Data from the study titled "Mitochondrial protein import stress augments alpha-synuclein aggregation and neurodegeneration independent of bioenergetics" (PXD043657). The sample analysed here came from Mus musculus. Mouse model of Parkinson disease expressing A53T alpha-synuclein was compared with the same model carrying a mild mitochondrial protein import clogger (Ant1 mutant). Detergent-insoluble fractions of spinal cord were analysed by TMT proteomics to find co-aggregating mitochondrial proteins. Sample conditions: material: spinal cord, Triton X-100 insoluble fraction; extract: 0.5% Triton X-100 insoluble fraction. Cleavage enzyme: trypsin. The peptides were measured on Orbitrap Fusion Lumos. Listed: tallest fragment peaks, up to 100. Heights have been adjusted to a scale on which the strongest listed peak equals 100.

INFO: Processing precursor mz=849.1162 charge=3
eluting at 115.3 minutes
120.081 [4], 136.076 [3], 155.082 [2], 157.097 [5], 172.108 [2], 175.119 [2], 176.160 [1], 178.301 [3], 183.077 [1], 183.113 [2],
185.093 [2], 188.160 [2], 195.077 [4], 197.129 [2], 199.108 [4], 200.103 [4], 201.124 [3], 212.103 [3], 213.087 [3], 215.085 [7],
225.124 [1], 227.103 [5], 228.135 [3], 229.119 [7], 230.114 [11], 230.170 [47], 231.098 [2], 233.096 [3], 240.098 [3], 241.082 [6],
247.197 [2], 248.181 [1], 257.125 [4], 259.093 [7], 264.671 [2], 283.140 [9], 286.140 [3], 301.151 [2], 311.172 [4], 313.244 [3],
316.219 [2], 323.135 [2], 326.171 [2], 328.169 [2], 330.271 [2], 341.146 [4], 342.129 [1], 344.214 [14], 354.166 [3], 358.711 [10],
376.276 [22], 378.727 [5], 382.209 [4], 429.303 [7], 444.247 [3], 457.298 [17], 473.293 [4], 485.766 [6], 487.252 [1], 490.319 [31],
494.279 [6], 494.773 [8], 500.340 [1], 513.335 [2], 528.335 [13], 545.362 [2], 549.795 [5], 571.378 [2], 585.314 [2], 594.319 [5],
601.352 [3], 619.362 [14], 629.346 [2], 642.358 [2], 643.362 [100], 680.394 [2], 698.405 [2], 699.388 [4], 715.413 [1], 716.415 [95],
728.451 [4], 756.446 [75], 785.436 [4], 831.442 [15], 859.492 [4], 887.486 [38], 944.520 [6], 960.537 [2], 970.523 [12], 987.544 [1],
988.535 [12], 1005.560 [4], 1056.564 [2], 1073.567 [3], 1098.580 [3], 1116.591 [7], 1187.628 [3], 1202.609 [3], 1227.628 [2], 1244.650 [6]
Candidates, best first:
- [TMT6plex]-NIADLMTQAGVEELDPENK[TMT6plex]	99%
Explained intensity: 85%
Cleavages seen: 18 of 18
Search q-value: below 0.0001
Species: Mus musculus
Observed mass: 2544.327 Da
Explained peaks: 376.276: y1, 490.319: y2, 619.362: y3, 716.415: y4, 358.711: y4^2+, 831.442: y5, 944.520: y6, 1073.567: y7, 1202.609: y8, 344.214: b1, 457.298: b2, 528.335: b3, 643.362: b4, 756.446: b5, 887.486: b6, 988.535: b7, 1116.591: b8, 1187.628: b9, 1244.650: b10, 473.293: y2-NH3, 601.352: y3-H2O, 698.405: y4-H2O, 699.388: y4-NH3, 970.523: b7-H2O, 1098.580: b8-H2O, 1227.628: b10-NH3, 316.219: a1, 429.303: a2, 500.340: a3, 728.451: a5, 859.492: a6, 960.537: a7, 157.097: int(GV), 172.108: int(QA-CO), 185.093: int(DP-CO), 199.108: int(PE-CO), 200.103: int(QA), 201.124: int(DL-CO), 212.103: int(TQ-H2O), 213.087: int(DP), 215.085: int(MT-H2O), 227.103: int(PE), 228.135: int(AGV), 229.119: int(DL), 230.114: int(TQ), 231.098: int(EE-CO), 233.096: int(MT), 241.082: int(EE-H2O), 257.125: int(QAG), 259.093: int(EE), 283.140: int(TQA-H2O), 286.140: int(GVE), 301.151: int(TQA), 323.135: int(PEN-H2O), 326.171: int(LDP), 341.146: int(PEN), 342.129: int(DPE), 230.170: whole tag